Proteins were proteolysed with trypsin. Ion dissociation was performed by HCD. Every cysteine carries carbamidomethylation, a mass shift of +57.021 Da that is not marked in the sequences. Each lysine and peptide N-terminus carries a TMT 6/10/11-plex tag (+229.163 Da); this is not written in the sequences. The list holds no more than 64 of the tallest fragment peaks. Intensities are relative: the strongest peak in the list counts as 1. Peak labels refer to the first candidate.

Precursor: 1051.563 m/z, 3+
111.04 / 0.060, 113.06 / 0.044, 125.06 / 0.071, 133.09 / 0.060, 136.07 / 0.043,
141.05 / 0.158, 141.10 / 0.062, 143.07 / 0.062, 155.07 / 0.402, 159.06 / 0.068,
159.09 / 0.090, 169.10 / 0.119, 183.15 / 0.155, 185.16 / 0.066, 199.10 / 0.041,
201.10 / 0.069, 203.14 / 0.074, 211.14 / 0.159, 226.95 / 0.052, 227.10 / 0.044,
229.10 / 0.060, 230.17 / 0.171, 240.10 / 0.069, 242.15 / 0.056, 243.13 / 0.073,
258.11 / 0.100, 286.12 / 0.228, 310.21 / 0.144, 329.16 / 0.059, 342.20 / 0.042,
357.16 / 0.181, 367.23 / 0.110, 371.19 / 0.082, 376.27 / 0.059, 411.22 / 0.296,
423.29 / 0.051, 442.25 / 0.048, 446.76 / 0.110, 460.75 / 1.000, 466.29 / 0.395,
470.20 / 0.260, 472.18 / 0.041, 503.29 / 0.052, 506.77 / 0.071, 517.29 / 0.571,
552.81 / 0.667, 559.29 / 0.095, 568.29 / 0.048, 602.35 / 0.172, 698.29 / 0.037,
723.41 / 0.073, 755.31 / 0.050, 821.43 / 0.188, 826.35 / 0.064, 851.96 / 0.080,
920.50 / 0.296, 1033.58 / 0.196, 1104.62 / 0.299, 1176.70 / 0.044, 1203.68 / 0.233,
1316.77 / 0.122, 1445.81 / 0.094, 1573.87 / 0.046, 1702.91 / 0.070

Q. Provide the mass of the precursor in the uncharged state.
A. The expression (m/z − 1.00728) × 3 evaluates to 3151.667 Da.

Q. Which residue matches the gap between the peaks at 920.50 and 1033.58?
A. Observed difference: 113.08. Matching residue: leucine or isoleucine (L/I). Residue mass: 113.08.

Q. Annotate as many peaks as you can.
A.
| m/z | ion |
|---|---|
| 203.14 | y2 +LA |
| 559.29 | y6 |
| 367.23 | b1 +H |
| 466.29 | b2 +V |
| 821.43 | b5 +PEE |
| 411.22 | b5²⁺ |
| 920.50 | b6 +V |
| 460.75 | b6²⁺ |
| 1033.58 | b7 +L |
| 517.29 | b7²⁺ |
| 1104.62 | b8 +A |
| 552.81 | b8²⁺ |
| 1203.68 | b9 +V |
| 602.35 | b9²⁺ |
| 1316.77 | b10 +L |
| 1445.81 | b11 +E |
| 723.41 | b11²⁺ |
| 1573.87 | b12 +Q |
| 1702.91 | b13 +E |
| 851.96 | b13²⁺ |
| 141.10 | int. PA-CO |
| 169.10 | int. PA |
| 183.15 | int. PI-CO |
| 201.10 | int. PM-CO |
| 211.14 | int. PI |
| 227.10 | int. PE |
| 229.10 | int. PM |
| 240.10 | int. EQ-H2O |
| 242.15 | int. GAL |
| 243.13 | int. LE |
| 258.11 | int. EQ |
| 286.12 | int. PMG |
| 310.21 | int. PIV |
| 342.20 | int. EVL |
| 357.16 | int. PMGA |
| 371.19 | int. LEQ |
| 423.29 | int. PIVL |
| 470.20 | int. PAWD |
| 568.29 | int. PEEVL |
| 698.29 | int. PAWDPM |
| 159.09 | immonium W |
| 230.17 | tag ion |

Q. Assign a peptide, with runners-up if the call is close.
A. HVPEEVLAVLEQEPIVLPAWDPMGALA, 99%

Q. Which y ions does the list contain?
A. y2 and y6.